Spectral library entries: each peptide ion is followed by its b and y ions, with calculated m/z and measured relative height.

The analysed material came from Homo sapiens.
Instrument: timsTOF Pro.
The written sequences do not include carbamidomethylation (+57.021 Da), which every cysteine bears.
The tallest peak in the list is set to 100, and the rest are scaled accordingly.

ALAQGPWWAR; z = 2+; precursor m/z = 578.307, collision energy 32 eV
1) mz[246.156]=44 y2
2) mz[384.224]=33 b4
3) mz[432.235]=19 y3
4) mz[538.298]=7 b6
5) mz[618.315]=69 y4
6) mz[715.367]=40 y5
7) mz[772.389]=100 y6
8) mz[900.448]=57 y7
9) mz[971.485]=35 y8
10) mz[1084.569]=25 y9

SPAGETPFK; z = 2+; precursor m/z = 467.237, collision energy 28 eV
1) mz[294.181]=86 y2
2) mz[313.151]=66 b4
3) mz[391.234]=48 y3
4) mz[492.282]=100 y4
5) mz[678.346]=46 y6
6) mz[749.383]=44 y7
7) mz[846.436]=34 y8

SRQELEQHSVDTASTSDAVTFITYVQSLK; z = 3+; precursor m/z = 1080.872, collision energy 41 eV
1) mz[475.287]=72 y4
2) mz[655.310]=81 b11²⁺
3) mz[784.869]=76 b14²⁺
4) mz[838.467]=47 y7
5) mz[871.427]=51 b7
6) mz[951.551]=23 y8
7) mz[1071.999]=100 b20²⁺
8) mz[1098.619]=56 y9
9) mz[1199.667]=46 y10
10) mz[1447.694]=71 b26²⁺

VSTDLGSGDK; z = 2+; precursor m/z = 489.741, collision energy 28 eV
1) mz[463.215]=87 y5
2) mz[576.299]=32 y6
3) mz[691.326]=71 y7
4) mz[792.373]=84 y8
5) mz[879.405]=100 y9

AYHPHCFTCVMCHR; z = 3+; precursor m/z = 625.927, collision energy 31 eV
1) mz[235.113]=14 b4²⁺
2) mz[312.178]=32 y2
3) mz[351.662]=55 y5²⁺
4) mz[372.167]=40 b3
5) mz[457.192]=100 b7²⁺
6) mz[472.209]=86 y3
7) mz[507.716]=67 b8²⁺
8) mz[587.732]=80 b9²⁺
9) mz[603.249]=43 y4
10) mz[606.278]=43 b5
11) mz[702.317]=37 y5
12) mz[704.281]=75 y10²⁺
13) mz[752.807]=77 y11²⁺
14) mz[766.309]=38 b6
15) mz[862.348]=71 y6
16) mz[913.377]=19 b7
17) mz[963.396]=71 y7
18) mz[1110.464]=35 y8
19) mz[1270.495]=40 y9